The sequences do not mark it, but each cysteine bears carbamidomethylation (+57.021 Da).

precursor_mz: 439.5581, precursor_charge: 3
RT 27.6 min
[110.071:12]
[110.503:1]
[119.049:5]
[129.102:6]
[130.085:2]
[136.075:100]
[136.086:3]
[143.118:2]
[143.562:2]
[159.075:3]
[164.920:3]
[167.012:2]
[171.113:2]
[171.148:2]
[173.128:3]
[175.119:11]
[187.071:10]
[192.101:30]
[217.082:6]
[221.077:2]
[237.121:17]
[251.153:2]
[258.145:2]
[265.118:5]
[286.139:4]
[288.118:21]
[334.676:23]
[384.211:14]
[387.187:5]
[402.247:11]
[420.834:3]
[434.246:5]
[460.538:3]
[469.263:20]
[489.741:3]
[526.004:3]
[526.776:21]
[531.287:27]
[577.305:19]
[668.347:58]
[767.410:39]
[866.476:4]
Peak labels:
m/z 110.071: imm(H)
m/z 136.075: imm(Y)
m/z 143.118: internal AV-CO
m/z 159.075: internal DA-CO
m/z 171.113: internal AV
m/z 175.119: y1
m/z 187.071: internal DA
m/z 217.082: internal TD
m/z 237.121: a2
m/z 265.118: b2
m/z 286.139: internal DAV
m/z 288.118: internal TDA
m/z 334.676: y5^2
m/z 384.211: y6^2
m/z 387.187: internal TDAV
m/z 402.247: y3
m/z 469.263: y8^2
m/z 526.776: y9^2
m/z 531.287: y4
m/z 577.305: y10^2
m/z 668.347: y5
m/z 767.410: y6
m/z 866.476: y7
Proposed peptides:
* YTDAVVHEVQR (confident)
Formula: C57H89N17O19 | Calculated mass: 1315.6521 Da | Precursor mass error: +0.3 ppm | Intensity explained: 84% | Precursor neutral mass: 1315.652 Da

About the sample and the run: Sample from Homo sapiens. Fragmentation was done with HCD.